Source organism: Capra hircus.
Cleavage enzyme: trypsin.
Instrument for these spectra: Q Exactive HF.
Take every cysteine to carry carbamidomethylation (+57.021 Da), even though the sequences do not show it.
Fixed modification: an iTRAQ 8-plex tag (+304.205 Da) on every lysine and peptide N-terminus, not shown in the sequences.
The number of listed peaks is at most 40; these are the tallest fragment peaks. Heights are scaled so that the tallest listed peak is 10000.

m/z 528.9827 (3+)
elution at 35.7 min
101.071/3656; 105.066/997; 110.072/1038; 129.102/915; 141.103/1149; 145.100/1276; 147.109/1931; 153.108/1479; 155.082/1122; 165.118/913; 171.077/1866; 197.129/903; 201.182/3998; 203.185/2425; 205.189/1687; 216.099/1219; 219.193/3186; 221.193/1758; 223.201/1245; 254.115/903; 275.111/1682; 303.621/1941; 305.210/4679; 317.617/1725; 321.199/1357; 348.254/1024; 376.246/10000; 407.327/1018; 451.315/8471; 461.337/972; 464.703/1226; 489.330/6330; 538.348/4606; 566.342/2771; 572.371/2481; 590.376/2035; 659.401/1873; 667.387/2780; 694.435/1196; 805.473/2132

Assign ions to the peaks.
{"y1": 451.315, "y2": 566.342, "y3": 667.387, "b1": 376.246, "b2": 489.330, "b3": 590.376, "b5": 805.473, "b3-H2O": 572.371, "b4-H2O": 659.401, "a1": 348.254, "a2": 461.337, "imm. Q": 101.071, "tag ion": 305.210}

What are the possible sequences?
1. ALTSQLTDK, probability 99%

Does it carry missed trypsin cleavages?
There are none.

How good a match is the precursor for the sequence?
With a calculated m/z of 528.9854, the error comes to -5.1 ppm.

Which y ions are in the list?
y1, y2 and y3.

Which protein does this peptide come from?
Malic enzyme (ME2, A0A452DMC0), residues 497 to 505; number of other genes with the same peptide: 1.